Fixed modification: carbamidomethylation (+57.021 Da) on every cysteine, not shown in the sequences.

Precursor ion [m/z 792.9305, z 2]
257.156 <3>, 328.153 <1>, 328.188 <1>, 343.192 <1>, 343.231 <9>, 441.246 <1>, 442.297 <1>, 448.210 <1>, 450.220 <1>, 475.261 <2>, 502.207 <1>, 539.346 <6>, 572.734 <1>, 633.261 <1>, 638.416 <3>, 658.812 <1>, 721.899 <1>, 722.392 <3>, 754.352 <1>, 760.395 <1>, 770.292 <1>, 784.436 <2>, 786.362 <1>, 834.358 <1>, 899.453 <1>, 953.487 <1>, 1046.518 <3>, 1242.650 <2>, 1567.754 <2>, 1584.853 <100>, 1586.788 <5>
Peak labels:
328.188  b4
343.231  y3
442.297  y4
475.261  b5
539.346  y5
638.416  y6
721.899  y13 2+
834.358  b8
1046.518  b10
1242.650  b12
1584.853  parent
Leading candidate: AAGKFDDEIVPVPVK
Confidence: 99%
Mass error: -6.0 ppm | Cleavages seen: 8 of 14 | Residues whose order the peaks leave open: G3-K4, D6-E8, P13-K15

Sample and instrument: Protein cleavage by trypsin.